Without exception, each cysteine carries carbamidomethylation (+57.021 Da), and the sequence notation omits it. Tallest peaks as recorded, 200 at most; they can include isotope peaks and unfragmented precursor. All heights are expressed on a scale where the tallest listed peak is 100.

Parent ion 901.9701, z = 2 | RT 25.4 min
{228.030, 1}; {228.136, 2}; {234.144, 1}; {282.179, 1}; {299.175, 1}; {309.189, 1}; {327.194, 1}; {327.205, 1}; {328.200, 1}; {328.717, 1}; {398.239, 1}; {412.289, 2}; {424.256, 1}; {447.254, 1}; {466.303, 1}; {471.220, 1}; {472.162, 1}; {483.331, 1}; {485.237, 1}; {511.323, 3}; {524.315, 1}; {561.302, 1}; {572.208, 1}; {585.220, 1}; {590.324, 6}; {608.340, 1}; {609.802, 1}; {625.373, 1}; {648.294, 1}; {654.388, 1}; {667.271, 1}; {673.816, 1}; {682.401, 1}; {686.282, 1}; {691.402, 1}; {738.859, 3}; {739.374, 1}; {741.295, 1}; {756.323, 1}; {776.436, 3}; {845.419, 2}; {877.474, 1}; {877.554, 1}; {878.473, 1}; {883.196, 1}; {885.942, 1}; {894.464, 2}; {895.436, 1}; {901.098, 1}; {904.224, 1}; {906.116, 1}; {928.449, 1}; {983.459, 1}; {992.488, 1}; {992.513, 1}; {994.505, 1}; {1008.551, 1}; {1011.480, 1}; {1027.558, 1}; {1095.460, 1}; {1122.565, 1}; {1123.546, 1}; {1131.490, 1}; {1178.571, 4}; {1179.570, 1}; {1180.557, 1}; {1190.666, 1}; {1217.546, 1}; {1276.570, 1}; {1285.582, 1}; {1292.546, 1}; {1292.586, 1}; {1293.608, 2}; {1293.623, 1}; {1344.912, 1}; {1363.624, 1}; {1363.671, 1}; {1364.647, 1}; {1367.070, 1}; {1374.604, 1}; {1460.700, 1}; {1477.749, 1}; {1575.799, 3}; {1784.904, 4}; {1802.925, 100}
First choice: LNVIANGEDTSVNKNSK
Conf.: 99%
Chemical formula: C74H127N23O29 | Theoretical neutral mass: 1801.9170 Da | Error: +4.8 ppm | Backbone bonds with an ion: 11 of 16 | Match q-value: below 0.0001 | Organism: Flavobacterium johnsoniae | Precursor neutral mass: 1801.926 Da
Peak labels: 228.136 -> b(2)+ | 234.144 -> y(2)+ | 309.189 -> b(3)-H2O+ | 327.205 -> b(3)+ | 483.331 -> a(5)+ | 511.323 -> b(5)+ | 590.324 -> y(5)+ | 608.340 -> b(6)-NH3+ | 625.373 -> b(6)+ | 673.816 -> y(13)-NH3++ | 738.859 -> y(14)++ | 776.436 -> y(7)+ | 845.419 -> y(16)++ | 877.474 -> y(8)+ | 878.473 -> y(8)+ 13C | 992.488 -> y(9)+ | 1178.571 -> y(11)+ | 1179.570 -> y(11)+ 13C | 1292.586 -> y(12)+ | 1363.624 -> y(13)+ | 1575.799 -> y(15)+ | 1802.925 -> parent+

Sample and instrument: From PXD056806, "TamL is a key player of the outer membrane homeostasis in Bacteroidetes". This one is from Flavobacterium johnsoniae. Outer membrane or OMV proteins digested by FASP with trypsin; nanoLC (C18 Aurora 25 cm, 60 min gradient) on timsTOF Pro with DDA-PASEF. The sample: medium: CYE medium. Peptides were produced with trypsin as the protease. Measured on timsTOF Pro.